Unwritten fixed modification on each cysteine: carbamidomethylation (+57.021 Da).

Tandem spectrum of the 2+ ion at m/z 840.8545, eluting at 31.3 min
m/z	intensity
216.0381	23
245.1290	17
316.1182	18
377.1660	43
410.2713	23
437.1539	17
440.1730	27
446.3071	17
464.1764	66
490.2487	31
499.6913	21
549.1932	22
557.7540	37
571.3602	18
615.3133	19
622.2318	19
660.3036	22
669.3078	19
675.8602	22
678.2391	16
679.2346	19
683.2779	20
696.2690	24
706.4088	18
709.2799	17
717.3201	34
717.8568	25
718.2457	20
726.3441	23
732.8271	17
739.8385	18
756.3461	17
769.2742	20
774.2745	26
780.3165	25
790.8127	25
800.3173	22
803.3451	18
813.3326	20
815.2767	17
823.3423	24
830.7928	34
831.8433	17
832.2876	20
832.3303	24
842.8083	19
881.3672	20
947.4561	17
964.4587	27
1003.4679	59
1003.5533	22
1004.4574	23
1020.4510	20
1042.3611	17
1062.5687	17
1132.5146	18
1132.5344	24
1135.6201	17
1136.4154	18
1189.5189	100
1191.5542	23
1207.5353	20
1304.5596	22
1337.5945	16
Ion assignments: 377.17 y3; 490.25 y4; 1003.47 y10; 1132.51 y11; 1189.52 y12; 549.19 b5; 678.24 b6; 1304.56 b13; 557.75 y11-H2O++; 660.30 y13-NH3++; 717.32 y14-NH3++; 718.25 b7-NH3; 832.29 b8-NH3; 831.84 precursor-H2O++; 832.33 precursor-NH3++
Leading candidate: DDNFGEGNDGGILDDK [fairly confident, 90%]
Monoisotopic mass: 1679.6911 Da
Precursor mass error: +2.0 ppm
Bond coverage: 5 of 15
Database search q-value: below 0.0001
Protein: Double-strand-break repair protein rad21 homolog (RAD21, O60216)
Protein's organism: Homo sapiens

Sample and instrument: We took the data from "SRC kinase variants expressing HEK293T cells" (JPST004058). Species: Homo sapiens. The enzyme used for digestion was trypsin.